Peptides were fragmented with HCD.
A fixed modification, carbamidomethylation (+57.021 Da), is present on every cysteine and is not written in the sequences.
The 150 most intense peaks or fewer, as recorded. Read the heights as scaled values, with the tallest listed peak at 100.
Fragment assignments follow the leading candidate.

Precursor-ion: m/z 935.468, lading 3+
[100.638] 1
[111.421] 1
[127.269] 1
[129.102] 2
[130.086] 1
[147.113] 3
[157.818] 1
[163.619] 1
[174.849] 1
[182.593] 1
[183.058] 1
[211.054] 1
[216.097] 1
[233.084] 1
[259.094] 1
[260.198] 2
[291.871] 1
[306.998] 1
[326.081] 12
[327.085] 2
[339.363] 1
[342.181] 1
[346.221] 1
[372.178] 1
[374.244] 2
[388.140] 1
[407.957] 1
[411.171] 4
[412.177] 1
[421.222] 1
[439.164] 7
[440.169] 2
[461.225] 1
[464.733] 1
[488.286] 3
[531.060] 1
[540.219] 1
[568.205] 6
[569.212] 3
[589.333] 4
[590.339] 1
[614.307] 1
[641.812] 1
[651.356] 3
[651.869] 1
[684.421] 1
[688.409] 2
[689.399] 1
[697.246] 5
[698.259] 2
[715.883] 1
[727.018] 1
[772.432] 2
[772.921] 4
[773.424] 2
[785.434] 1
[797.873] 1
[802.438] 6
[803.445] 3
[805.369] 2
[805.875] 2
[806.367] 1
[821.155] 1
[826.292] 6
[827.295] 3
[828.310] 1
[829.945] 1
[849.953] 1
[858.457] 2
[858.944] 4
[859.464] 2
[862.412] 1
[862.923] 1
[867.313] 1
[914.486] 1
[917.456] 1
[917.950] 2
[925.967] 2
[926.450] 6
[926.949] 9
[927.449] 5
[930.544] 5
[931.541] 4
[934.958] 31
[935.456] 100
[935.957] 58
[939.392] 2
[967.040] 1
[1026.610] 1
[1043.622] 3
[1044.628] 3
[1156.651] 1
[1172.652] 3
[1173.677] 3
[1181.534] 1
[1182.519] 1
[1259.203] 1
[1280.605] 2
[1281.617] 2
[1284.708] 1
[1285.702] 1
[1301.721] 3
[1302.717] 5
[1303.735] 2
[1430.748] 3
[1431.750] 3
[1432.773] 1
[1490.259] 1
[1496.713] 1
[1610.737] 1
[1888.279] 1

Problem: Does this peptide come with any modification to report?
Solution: None to report.

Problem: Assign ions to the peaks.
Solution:
- 147.113: y1
- 260.198: y2
- 374.244: y3
- 488.286: y4
- 589.333: y5
- 688.409: y6
- 802.438: y7
- 930.544: y8
- 1043.622: y9
- 1172.652: y10
- 1301.721: y11
- 651.356: y11++
- 1430.748: y12
- 715.883: y12++
- 772.432: y13++
- 129.102: y1-H2O
- 130.086: y1-NH3
- 785.434: y7-NH3
- 1026.610: y9-NH3
- 1284.708: y11-NH3
- 1280.605: y22-NH3++
- 342.181: internal-NNL
- 372.178: internal-ELE
- 388.140: internal-EEE
- 590.339: y5 iso1
- 803.445: y7 iso1
- 931.541: y8 iso1
- 1044.628: y9 iso1
- 1285.702: y11-NH3 iso1
- 1431.750: y12 iso1

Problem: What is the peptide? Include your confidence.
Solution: RAELAESKCSELEEELKNVTNNLK
Confidence: probable, 90%

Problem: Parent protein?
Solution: Tropomyosin alpha-3 chain (TPM3, P06753), residues 183 to 206.